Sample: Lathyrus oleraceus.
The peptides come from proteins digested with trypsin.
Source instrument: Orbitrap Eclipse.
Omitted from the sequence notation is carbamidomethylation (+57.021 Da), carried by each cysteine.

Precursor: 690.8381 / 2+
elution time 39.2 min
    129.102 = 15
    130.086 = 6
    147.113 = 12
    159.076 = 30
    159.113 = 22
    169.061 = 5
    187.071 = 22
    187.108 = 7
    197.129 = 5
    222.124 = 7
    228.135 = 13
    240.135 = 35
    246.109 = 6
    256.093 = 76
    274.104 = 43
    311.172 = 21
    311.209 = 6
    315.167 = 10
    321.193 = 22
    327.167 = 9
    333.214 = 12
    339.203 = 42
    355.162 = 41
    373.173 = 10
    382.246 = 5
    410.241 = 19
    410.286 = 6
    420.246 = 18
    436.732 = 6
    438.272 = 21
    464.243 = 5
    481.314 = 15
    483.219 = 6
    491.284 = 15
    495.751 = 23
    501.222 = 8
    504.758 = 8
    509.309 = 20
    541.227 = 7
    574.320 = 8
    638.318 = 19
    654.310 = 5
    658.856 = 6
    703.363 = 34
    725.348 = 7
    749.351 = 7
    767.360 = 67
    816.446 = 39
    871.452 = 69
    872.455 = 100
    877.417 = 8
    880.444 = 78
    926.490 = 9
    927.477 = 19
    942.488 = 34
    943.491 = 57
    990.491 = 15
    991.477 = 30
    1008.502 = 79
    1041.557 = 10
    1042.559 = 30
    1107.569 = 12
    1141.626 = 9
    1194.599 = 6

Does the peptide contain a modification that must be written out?
Yes, specifically oxidation on M8.

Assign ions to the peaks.
y1 147.11 | y3 333.21 | y4 420.25 | y5 491.28 | y6 638.32 | y7 767.36 | y8 880.44 | y9 1008.50 | y9^2 504.76 | y10 1107.57 | y11 1194.60 | b2 187.07 | b3 274.10 | b4 373.17 | y1-H2O 129.10 | y1-NH3 130.09 | y6-CH4SO 574.32 | y7-CH4SO 703.36 | y7-H2O 749.35 | y8-CH4SO 816.45 | y9-H2O 990.49 | y9-NH3 991.48 | y9-H2O^2 495.75 | b2-H2O 169.06 | b3-H2O 256.09 | b4-H2O 355.16 | b5-H2O 483.22 | b7-H2O 725.35 | a2 159.08 | a3 246.11 | internal SV-CO 159.11 | internal SV 187.11 | internal VQ 228.14 | internal SVQ 315.17

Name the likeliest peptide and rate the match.
DASVQIEM(+15.99)ASSVK, probability 99%